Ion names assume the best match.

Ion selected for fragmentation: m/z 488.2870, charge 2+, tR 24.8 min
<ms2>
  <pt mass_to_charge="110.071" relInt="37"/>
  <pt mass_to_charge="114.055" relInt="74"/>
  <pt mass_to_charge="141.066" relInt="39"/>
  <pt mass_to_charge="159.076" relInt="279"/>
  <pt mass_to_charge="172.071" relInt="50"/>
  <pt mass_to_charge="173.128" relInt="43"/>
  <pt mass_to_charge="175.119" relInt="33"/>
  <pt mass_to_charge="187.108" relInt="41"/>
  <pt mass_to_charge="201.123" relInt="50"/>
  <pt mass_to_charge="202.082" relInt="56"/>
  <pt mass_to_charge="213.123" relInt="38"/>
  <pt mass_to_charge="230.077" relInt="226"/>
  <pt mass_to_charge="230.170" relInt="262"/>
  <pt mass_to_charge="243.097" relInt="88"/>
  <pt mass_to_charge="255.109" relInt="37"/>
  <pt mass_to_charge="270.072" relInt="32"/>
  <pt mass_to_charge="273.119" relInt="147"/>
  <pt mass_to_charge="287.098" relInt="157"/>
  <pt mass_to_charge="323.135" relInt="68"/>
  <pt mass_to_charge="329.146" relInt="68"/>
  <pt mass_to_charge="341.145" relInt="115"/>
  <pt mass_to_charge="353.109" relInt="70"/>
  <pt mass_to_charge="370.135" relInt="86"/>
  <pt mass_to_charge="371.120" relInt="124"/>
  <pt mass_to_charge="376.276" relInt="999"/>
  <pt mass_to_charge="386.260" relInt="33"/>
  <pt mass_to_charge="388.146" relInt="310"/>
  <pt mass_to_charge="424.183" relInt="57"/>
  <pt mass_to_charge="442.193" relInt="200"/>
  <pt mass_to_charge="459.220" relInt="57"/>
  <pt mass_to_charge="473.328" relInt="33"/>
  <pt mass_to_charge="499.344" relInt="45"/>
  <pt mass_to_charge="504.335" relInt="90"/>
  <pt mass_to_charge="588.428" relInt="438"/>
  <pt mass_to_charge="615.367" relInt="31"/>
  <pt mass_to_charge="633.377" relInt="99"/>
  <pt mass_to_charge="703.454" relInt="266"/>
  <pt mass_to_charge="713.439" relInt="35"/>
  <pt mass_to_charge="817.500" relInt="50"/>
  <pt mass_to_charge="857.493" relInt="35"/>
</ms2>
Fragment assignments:
376.276  y_1+
588.428  y_3+
703.454  y_4+
817.500  y_5+
159.076  b_2+
273.119  b_3+
388.146  b_4+
857.493  y_6-NH3+
141.066  b_2-H2O+
255.109  b_3-H2O+
370.135  b_4-H2O+
371.120  b_4-NH3+
172.071  int. GN
202.082  int. ND-CO
230.077  int. ND
287.098  int. GND
329.146  int. NDV
230.170  whole tag
Likeliest peptide: TGNDVLK(tmt) - 0.90
Formula: C39[13C]4H75N10[15N]O14
Monoisotopic mass: 974.5600 Da
Mass error: -0.5 ppm
Intensity explained: 73%
Backbone bonds with an ion: 4 of 6
Protein: 2-Hydroxyacid oxidase 2 (Hao2, Q9NYQ2)
Location: 284-290

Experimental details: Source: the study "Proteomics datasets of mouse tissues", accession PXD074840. The sample material stems from Mus musculus. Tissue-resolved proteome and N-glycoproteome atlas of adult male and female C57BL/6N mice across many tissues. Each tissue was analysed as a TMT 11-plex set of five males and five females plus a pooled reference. Recorded for this sample: strain: C57BL/6N; sex: male and female mixed in TMT set. Digestion enzyme: trypsin. Note that the data were acquired on Orbitrap Exploris 240 with HCD fragmentation.